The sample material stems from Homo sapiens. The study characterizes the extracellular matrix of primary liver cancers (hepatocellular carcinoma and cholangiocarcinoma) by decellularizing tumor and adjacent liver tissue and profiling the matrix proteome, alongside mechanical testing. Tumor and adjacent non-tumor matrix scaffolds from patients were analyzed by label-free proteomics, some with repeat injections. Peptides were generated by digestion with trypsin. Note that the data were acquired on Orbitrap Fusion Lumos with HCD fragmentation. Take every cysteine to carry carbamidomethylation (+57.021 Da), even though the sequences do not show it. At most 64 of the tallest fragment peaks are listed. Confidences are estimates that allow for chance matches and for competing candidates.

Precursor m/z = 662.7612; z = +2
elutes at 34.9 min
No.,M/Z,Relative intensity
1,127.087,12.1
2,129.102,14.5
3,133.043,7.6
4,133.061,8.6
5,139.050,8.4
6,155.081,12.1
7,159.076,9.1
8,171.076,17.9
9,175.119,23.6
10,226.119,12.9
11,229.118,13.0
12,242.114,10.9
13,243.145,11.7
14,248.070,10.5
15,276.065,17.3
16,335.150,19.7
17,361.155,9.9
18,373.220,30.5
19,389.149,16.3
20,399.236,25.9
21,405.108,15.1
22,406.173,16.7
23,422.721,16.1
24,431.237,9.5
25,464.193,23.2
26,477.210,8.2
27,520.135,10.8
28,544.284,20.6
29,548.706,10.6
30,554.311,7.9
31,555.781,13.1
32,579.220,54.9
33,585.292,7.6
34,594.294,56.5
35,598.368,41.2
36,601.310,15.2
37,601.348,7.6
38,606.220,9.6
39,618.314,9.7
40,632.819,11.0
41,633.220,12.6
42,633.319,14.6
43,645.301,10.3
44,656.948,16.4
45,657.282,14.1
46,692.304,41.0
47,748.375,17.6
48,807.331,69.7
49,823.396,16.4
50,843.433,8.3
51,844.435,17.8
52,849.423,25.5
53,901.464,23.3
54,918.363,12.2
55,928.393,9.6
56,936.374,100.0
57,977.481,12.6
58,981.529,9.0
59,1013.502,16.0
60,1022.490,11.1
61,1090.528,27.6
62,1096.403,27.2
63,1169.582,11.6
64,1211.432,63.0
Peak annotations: y1+ +R (175.119), y2+ +C (335.150), y3+ +E (464.193), y4+ +D (579.220), y5+ +I (692.304), y6+ +D (807.331), y7+ +E (936.374), y8+ +C (1096.403), y8++ (548.706), y9+ +N(deam) (1211.432), y9++ (606.220), b2+ +LN(deam) (229.118), b3+ +C (389.149), b5+ +ED (633.220), y7-H2O+ (918.363), a3+ (361.155), int. N(deam)C-CO (248.070), int. N(deam)C (276.065), int. N(deam)CE (405.108), int. N(deam)CED (520.135), C(cam) immonium (133.043)
Peptide: LN(deam)CEDIDECR
P(correct): 0.99
Calculated mass: 1323.5071 Da | Error: +0.6 ppm | Intensity explained: 46% | Protein: EGF-containing fibulin-like extracellular matrix protein 1 (EFEMP1, Q12805) | Position in protein: 290-299 | Organism: Homo sapiens | Precursor neutral mass: 1323.508 Da | Stretches of unproven order: none